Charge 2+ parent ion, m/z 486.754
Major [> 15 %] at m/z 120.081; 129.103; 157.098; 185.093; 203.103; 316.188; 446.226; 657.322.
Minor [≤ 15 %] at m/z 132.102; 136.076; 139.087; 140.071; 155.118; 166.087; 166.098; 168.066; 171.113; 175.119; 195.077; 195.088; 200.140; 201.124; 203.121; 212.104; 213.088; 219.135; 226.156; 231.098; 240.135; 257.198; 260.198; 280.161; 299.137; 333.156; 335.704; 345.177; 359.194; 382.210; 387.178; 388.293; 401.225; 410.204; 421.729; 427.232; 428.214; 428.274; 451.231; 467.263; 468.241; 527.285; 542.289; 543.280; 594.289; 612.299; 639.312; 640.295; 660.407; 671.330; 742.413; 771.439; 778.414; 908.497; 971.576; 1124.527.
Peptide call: TEKSPNPSL (99%)
PTMs: none
Share of listed intensity explained: 36%
Bonds covered: 7 of 8
Protein's organism: Homo sapiens
Stretches of unproven order: T1-E2
Fragment annotation: b6 at 657.32 | a2 at 203.10 | y3 at 316.19 | b4 at 446.23 | b6-NH3 at 640.30 | b2 at 231.10 | y7 at 742.41 | y1 at 132.10 | y2 at 219.14 | internal-KSPN at 427.23 | b3 at 359.19 | b5 at 543.28 | b4-H2O at 428.21 | y2-H2O at 201.12 | b6-H2O at 639.31 | internal-EKS at 345.18 | internal-SPN at 299.14 | y5 at 527.29 | b2-H2O at 213.09

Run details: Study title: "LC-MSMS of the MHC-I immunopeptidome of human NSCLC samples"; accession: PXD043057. The origin of the sample is Homo sapiens. Sample details: material: lung tumor tissue; clinical group: non-small cell lung carcinoma; extract: MHC class I immunoprecipitation (W6/32), eluted peptides. No protease digestion was performed before the peptides were measured. The measurements were made on orbitrap.